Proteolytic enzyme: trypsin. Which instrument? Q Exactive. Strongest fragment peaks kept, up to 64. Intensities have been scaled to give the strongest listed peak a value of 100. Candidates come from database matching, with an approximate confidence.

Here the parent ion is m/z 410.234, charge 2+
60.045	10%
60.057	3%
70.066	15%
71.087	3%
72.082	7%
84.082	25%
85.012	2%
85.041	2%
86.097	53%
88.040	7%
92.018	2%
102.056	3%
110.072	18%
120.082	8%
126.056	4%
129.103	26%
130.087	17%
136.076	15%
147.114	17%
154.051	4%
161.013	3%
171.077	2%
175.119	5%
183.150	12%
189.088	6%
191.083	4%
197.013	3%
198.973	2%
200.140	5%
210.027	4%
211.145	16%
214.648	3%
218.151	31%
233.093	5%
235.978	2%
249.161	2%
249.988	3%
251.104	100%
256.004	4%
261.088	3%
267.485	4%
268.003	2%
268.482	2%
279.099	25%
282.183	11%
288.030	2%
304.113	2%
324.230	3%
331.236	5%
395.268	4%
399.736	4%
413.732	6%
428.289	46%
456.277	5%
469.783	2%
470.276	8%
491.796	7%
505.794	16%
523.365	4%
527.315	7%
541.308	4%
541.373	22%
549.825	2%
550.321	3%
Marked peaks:
y1 +K	147.114
y2 +A	218.151
y3 +I	331.236
y4 +P	428.289
y4++	214.648
y5 +L	541.373
b2 +DY	279.099
y1-H2O	129.103
y1-NH3	130.087
y2-H2O	200.140
b2-H2O	261.088
a1	88.040
a2	251.104
LP-CO internal	183.150
LP internal	211.145
PIA internal	282.183
LPI internal	324.230
LPIA internal	395.268
imm. P	70.066
imm. K-NH3	84.082
imm. L/I	86.097
imm. Y	136.076
Rank 1: DYLPIAK
P(correct): 99%
Calculated mass: 818.4538 Da
Matched intensity: 71%
Cleavages seen: 5 of 6
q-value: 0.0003
Measured neutral mass: 818.453 Da
Order not fixed by the main ion series: D1-Y2